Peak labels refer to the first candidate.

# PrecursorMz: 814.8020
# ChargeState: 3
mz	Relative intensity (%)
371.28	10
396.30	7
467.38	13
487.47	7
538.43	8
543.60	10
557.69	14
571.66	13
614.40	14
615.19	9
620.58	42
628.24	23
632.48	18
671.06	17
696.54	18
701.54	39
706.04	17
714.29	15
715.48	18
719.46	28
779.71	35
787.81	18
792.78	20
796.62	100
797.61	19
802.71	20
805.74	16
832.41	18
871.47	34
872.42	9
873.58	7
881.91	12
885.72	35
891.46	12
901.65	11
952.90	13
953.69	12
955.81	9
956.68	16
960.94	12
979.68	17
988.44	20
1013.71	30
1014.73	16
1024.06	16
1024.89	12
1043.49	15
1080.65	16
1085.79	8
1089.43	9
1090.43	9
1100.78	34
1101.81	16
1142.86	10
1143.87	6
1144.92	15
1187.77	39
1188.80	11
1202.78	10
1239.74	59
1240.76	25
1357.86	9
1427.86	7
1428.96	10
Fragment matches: y3 = 396.30; y4 = 467.38; y5 = 538.43; b10^2 = 543.60; y6 = 701.54; b16^2 = 779.71; y7-H2O = 796.62; b18^2 = 871.47; y8 = 885.72; b8 = 901.65; y9 = 956.68; b20-H2O^2 = 979.68; y10 = 1013.71; b21^2 = 1024.06; b10 = 1085.79; y22^2 = 1089.43; y11 = 1100.78; y11 isotope = 1101.81; b11 = 1142.86; b11 isotope = 1143.87; b23^2 = 1144.92; y12 = 1187.77; y12 isotope = 1188.80; y14 = 1357.86; y15 = 1428.96
First choice: R(+10.01)VAK(+8.01)EEGILAGISSGAAIYAAIQK(+8.01) (0.99)
Modified residues: a heavy SILAC label on R1, a heavy SILAC label on K4 and a heavy SILAC label on K24
Chemical formula: C89[13C]18H182N22[15N]8O33
Mass error: -0.4 ppm
Share of listed intensity explained: 45%
Backbone bonds with an ion: 15 of 23
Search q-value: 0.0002
Protein: Cysteine synthase (cysK, P63870)
Protein positions: 256-279
Organism: Staphylococcus aureus
Neutral mass: 2441.384 Da

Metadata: Organism: Staphylococcus aureus subsp. aureus str. Newman. The peptides result from digestion with trypsin. Fragment m/z values are accurate only to about 0.5.